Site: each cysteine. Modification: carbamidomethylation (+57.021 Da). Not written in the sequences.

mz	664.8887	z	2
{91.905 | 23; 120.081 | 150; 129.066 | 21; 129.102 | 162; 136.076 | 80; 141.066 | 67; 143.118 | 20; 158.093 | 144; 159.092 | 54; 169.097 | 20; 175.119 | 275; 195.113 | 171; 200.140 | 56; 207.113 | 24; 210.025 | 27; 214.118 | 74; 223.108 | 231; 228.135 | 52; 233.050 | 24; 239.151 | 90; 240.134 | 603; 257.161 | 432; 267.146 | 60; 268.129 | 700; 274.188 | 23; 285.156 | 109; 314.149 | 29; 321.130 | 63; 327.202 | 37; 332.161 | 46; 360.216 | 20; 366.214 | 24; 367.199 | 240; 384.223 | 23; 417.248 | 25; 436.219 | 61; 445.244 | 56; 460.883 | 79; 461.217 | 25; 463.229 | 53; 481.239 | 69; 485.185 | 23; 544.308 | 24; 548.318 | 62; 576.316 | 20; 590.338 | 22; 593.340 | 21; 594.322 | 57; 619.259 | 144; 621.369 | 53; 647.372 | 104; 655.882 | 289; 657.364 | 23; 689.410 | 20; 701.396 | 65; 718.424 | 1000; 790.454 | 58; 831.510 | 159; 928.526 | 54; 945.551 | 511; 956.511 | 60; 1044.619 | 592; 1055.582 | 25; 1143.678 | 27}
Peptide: unassigned

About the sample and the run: Organism of origin: Homo sapiens. The sample: strain: HEK293T; material: cells; treatment: paclitaxel (mitotic arrest); time: mitosis; medium: DMEM with 10% fetal bovine serum; extract: anti-FLAG immunoprecipitation, in-gel digest. The peptides come from proteins digested with trypsin. Fragmentation was carried out by HCD, with Q Exactive HF as the instrument.